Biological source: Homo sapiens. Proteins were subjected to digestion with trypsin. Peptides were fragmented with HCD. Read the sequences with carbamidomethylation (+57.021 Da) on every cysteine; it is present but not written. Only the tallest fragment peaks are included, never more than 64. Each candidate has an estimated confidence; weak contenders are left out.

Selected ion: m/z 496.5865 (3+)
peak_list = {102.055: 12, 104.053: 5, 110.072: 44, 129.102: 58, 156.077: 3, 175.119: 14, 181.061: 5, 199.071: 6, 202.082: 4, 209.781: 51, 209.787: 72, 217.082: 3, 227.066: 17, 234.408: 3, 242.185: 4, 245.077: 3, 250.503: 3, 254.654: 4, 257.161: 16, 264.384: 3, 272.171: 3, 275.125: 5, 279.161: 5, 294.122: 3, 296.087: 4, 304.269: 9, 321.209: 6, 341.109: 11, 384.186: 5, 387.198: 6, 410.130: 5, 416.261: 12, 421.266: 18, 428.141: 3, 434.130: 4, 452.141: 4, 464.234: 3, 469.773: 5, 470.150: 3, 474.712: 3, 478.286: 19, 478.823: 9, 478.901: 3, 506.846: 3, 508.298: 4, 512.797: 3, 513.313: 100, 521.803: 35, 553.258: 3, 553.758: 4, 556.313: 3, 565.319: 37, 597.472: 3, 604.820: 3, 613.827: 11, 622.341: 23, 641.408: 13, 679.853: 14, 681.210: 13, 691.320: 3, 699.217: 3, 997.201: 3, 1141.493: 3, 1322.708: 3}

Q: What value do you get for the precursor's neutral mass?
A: (m/z − 1.00728) × 3 = 1486.738 Da.

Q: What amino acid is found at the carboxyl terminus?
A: It is arginine (R).

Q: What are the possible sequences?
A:
1) EDNSSNSLKPGLAR | 99%

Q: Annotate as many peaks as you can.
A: 102.055 is a1 | 175.119 is y1 | 202.082 is internal-NS | 217.082 is a2 | 227.066 is b2-H2O | 242.185 is internal-LK | 245.077 is b2 | 257.161 is y5++ | 321.209 is y6++ | 341.109 is b3-H2O | 416.261 is y4 | 421.266 is y8++ | 428.141 is b4-H2O | 469.773 is y9-NH3++ | 478.286 is y9++ | 512.797 is y10-H2O++ | 513.313 is y5 | 521.803 is y10++ | 556.313 is y11-H2O++ | 565.319 is y11++ | 613.827 is y12-NH3++ | 622.341 is y12++ | 641.408 is y6 | 679.853 is y13++

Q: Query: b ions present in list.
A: b2.

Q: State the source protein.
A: Transcription regulator protein BACH2 (BACH2, Q9BYV9), residues 259 to 272.